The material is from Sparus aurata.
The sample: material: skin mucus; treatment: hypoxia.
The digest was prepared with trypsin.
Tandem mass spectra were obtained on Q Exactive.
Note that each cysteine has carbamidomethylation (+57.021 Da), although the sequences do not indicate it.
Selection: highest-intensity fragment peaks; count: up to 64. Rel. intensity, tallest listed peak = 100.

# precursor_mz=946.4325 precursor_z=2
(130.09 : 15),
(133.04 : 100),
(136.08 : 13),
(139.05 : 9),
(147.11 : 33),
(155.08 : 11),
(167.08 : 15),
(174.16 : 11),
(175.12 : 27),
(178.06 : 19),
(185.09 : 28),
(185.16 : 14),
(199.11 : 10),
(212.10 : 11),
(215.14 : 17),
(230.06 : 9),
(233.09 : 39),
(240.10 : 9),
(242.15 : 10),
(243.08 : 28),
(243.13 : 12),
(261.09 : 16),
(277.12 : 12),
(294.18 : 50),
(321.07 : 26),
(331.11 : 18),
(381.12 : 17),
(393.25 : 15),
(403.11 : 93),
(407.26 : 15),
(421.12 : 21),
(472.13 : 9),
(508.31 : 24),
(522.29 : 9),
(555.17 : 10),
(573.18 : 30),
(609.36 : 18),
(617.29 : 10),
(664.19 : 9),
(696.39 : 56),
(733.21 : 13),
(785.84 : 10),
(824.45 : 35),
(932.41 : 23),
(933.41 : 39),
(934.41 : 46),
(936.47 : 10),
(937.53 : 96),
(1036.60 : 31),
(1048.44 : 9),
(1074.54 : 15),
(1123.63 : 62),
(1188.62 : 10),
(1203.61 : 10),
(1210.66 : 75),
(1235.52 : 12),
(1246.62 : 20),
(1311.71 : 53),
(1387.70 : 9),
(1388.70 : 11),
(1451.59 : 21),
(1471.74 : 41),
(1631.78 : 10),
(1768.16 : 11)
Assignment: EMCCTSSVLQSTTLFK
How sure: 99%
Close rivals: none
PTMs: only the fixed ones; Formula: C78H130N20O28S3; Error: -1.1 ppm; Share of listed intensity explained: 62%; Bond coverage: 14 of 15; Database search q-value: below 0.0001; Precursor neutral mass: 1890.850 Da
Peak assignments:
mz,ion
130.09,y1-NH3
133.04,imm(C(cam))
147.11,y1
215.14,internal TL
233.09,a2
242.15,internal LQ
243.08,b2-H2O
261.09,b2
294.18,y2
321.07,internal CC
403.11,b3-H2O
407.26,y3
421.12,b3
508.31,y4
609.36,y5
664.19,b5-H2O
696.39,y6
824.45,y7
937.53,y8
1036.60,y9
1123.63,y10
1210.66,y11
1311.71,y12
1471.74,y13
1631.78,y14